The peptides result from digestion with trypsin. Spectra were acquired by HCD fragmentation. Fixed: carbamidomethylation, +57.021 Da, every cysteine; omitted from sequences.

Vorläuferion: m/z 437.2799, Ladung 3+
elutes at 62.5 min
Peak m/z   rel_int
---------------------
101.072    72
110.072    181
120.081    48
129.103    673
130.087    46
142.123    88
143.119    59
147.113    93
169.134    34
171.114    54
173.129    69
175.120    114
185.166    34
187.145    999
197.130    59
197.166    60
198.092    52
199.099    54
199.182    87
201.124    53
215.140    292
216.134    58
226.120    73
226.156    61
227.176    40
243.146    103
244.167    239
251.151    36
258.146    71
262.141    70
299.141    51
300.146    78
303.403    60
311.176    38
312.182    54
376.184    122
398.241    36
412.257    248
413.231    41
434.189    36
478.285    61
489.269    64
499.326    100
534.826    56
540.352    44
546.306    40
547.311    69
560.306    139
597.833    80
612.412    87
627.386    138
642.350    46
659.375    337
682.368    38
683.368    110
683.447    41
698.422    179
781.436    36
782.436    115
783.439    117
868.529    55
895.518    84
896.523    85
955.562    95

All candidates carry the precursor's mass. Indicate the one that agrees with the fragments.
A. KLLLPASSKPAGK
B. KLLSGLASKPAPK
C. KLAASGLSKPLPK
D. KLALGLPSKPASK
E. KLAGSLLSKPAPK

(B)

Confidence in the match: 99%
Annotation: 129.10 y1-H2O; 130.09 y1-NH3; 147.11 y1; 169.13 b3-H2O^2; 226.16 y2-H2O; 244.17 y2; 258.15 internal LSG; 412.26 y4; 478.29 y10^2; 499.33 b5; 534.83 y11^2; 540.35 y5; 612.41 b6; 627.39 y6; 683.45 b7; 698.42 y7; 868.53 y9; 955.56 y10